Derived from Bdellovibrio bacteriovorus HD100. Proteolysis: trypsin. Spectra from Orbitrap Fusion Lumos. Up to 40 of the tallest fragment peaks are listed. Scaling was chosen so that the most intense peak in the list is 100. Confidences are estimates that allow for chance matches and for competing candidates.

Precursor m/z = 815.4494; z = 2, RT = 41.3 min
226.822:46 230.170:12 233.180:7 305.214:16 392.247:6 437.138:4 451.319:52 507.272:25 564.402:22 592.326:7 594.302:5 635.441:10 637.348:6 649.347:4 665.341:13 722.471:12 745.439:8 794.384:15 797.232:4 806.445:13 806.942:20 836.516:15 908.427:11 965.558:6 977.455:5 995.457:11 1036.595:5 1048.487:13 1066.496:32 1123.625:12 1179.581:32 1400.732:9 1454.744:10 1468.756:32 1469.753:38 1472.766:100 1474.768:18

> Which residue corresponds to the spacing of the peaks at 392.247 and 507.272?
For a gap of 115.025, the match is aspartate (D), with residue mass 115.027.

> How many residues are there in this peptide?
10 amino acid residues.

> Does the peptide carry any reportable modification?
Yes - a TMTpro tag on the N-terminus and a TMTpro tag on K10.

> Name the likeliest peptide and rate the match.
{"[+304.2071]-SDSAENSAIK[+304.2071]": "99%"}

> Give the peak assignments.
whole tag 305.214; b1 392.247; y1 451.319; b2 507.272; y2 564.402; b3 594.302; y3 635.441; a4 637.348; b4 665.341; y4 722.471; b5 794.384; precursor-H2O^2+ 806.445; precursor-NH3^2+ 806.942; y5 836.516; b6 908.427; y6 965.558; b7-H2O 977.455; b7 995.457; y7 1036.595; b8-H2O 1048.487; b8 1066.496; y8 1123.625; b9 1179.581